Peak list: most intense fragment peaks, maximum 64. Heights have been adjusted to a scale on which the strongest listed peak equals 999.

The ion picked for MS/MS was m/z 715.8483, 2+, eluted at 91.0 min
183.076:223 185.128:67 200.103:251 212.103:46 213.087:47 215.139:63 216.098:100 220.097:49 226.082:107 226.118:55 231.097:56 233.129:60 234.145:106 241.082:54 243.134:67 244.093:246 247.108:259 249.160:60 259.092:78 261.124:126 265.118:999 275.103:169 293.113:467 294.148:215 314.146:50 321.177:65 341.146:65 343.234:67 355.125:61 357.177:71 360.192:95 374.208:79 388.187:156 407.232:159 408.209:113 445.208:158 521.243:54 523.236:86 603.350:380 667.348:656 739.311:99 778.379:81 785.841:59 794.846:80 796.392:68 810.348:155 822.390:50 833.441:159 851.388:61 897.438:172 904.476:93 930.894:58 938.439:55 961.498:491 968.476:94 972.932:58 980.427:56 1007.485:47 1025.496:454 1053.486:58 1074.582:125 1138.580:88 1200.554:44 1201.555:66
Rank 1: EYIGATEPYLM[+15.9949]K
Confidence in the match: high, 99%
Mass error: +1.5 ppm
Residues the ladder does not order: E1-Y2, P8-Y9, M11-K12
Ion assignments: y2 +M[+15.9949]K = 294.148, y3 +L = 407.232, y5 +PY = 667.348, y6 +E = 796.392, y7 +T = 897.438, y8 +A = 968.476, y9 +G = 1025.496, y10 +I = 1138.580, b2 +EY = 293.113, y3-CH4SO = 343.234, y5-CH4SO = 603.350, y6-H2O = 778.379, y7-CH4SO = 833.441, y8-CH4SO = 904.476, y9-CH4SO = 961.498, y9-H2O = 1007.485, y10-CH4SO = 1074.582, b2-H2O = 275.103, b3-H2O = 388.187, b4-H2O = 445.208, a2 = 265.118, int(TE-H2O) = 213.087, int(TE) = 231.097, int(PY-CO) = 233.129, int(PY) = 261.124, int(PYL) = 374.208, int(PYLM[+15.9949]) = 521.243
Probable second peptide in the scan: AQNEIEEEFNKATDDSSSK/3 at m/z 714.65, with b2 = 200.103, y2 = 234.145, b3 = 314.146, y3 = 321.177, y4 = 408.209, y5 = 523.236, y7 = 739.311, y8 = 810.348, y9 = 938.439

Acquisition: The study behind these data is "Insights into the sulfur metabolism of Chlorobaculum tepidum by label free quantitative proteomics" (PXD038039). Source species: Chlorobaculum tepidum TLS. Peptides were produced with trypsin as the protease. MS2 fragmentation method: HCD.